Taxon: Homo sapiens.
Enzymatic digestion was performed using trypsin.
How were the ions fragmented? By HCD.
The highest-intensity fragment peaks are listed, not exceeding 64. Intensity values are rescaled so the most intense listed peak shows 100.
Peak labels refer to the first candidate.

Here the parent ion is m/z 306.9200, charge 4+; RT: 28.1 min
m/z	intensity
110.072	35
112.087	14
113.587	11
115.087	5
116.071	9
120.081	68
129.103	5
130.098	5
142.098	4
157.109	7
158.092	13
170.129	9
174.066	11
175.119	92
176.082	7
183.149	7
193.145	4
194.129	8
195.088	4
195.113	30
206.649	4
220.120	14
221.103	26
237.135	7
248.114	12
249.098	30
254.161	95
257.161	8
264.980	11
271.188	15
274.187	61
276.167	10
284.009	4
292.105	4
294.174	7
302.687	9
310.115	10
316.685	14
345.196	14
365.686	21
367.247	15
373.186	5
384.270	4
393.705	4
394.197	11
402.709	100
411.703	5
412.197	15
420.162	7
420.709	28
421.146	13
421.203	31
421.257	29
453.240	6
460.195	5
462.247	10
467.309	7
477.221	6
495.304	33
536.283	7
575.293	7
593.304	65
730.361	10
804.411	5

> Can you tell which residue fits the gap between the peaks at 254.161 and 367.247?
The distance between the peaks is 113.086, which fits the residue mass of leucine or isoleucine (L/I), 113.084.

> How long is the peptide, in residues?
Its length is 10 residues.

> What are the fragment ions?
y1 (175.119) | y2 (274.187) | y3 (421.257) | y4 (536.283) | y5 (593.304) | y6 (730.361) | y6(2+) (365.686) | b2 (254.161) | b3 (367.247) | b4 (495.304) | b5(2+) (316.685) | b6(2+) (345.196) | b7 (804.411) | b7(2+) (402.709) | y1-H2O (157.109) | y1-NH3 (158.092) | y2-NH3 (257.161) | y5-H2O (575.293) | y7-H2O(2+) (420.709) | y7-NH3(2+) (421.203) | b2-NH3 (237.135) | b7-H2O(2+) (393.705) | b7-NH3(2+) (394.197) | a4 (467.309) | int. HG (195.088) | int. HGD (310.115) | imm H (110.072) | imm R-NH3 (112.087) | imm F (120.081)

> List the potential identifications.
#1 RPIQHGDFVR (confidence 0.99)

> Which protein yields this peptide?
NAD-dependent protein lipoamidase sirtuin-4, mitochondrial (SIRT4, Q9Y6E7), residues 88 to 97.

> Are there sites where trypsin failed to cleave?
No missed cleavages.